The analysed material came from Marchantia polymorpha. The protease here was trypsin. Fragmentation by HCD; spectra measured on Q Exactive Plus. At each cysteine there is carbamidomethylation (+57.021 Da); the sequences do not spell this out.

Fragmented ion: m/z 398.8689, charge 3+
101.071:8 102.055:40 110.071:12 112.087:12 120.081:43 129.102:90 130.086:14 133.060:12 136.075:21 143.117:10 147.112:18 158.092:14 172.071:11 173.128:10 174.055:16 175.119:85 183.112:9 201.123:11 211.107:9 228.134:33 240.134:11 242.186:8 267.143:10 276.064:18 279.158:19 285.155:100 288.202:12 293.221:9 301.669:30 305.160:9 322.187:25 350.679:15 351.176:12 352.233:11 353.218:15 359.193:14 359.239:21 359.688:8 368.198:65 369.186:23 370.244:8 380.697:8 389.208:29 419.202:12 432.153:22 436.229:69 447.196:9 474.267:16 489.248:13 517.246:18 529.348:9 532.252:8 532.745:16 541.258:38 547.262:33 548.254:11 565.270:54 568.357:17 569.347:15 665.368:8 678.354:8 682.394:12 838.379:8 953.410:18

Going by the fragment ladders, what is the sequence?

With a charge of 3+, the precursor at m/z 398.8689 amounts to 1193.585 Da as a neutral molecule.

y series, read from the C-terminus, starting from water plus a proton (19.018):
y1 175.119: +156.101 = R
y2 322.187: +147.068 = F
y3 436.229: +114.042 = N
y4 565.270: +129.041 = E
y5 678.354: +113.084 = L/I
y6 838.379: +160.025 = C(+57.02)
y7 953.410: +115.031 = D
The whole peptide (MH+) lies 241.18 above the last y ion, matching a gap, perhaps K + L/I

b series | from N-terminus | start H+ (1.007):
b2 242.186: +241.179 = a gap, perhaps K + L/I
b4 517.246: +275.060 = a gap, perhaps C(+57.02) + D

The steps fix [241.179]DCLENFR, where a mass stands for residues that they leave open. L is written for L/I.

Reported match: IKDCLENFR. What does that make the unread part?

IK accounts for the 241.179 gap (calc. 241.179).
Calculated mass 1193.586 Da; observed 1193.585 Da.

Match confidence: secure
Identified fragments:
  102.06 imm. E
  112.09 imm. R-17
  120.08 imm. F
  158.09 y1-17
  175.12 y1
  242.19 b2
  305.16 y2-17
  322.19 y2
  419.20 y3-17
  436.23 y3
  489.25 a4
  517.25 b4
  532.25 y8-18^2+
  532.75 y8-17^2+
  541.26 y8^2+
  547.26 y4-18
  565.27 y4
  678.35 y5
  838.38 y6
  953.41 y7